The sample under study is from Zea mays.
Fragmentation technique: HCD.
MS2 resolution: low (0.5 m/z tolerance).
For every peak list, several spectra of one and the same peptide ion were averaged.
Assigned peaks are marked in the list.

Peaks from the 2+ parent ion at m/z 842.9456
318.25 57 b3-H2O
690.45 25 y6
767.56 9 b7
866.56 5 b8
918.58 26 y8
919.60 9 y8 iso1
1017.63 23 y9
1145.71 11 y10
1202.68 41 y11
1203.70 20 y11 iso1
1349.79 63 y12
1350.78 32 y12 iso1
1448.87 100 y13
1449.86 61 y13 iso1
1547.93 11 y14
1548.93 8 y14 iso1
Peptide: HVVFGQVVEGMDIVR (99%)
Modifications: none | Molecular formula: C75H121N21O21S | Monoisotopic mass: 1683.8767 Da | Share of listed intensity explained: 100%